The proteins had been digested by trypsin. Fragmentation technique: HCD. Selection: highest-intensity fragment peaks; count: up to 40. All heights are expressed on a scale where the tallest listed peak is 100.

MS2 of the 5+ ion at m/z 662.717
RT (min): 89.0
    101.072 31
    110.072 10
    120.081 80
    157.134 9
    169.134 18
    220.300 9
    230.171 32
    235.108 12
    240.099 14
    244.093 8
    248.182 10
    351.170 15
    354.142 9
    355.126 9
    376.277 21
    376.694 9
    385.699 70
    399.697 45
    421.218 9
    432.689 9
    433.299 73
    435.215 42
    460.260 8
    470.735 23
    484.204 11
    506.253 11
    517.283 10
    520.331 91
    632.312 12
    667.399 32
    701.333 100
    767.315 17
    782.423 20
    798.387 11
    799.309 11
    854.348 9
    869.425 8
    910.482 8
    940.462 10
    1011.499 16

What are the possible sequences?
[TMT6plex]-TEGDS[Phospho]PAAALSPQM[Oxidation]HQEPVQQDFSGK[TMT6plex]
Assignment confidence: 99%

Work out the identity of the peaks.
mz,ion
376.277,y1+
433.299,y2+
520.331,y3+
667.399,y4+
782.423,y5+
910.482,y6+
460.260,b2+
517.283,b3+
632.312,b4+
799.309,b5+
701.333,b5-H3PO4+
798.387,b6-H3PO4+
869.425,b7-H3PO4+
940.462,b8-H3PO4+
1011.499,b9-H3PO4+
235.108,int FS
244.093,int QD
767.315,int PQM[Oxidation]HQE
101.072,Imm-Q
110.072,Imm-H
120.081,Imm-F
230.171,intact tag

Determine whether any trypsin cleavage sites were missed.
No, none.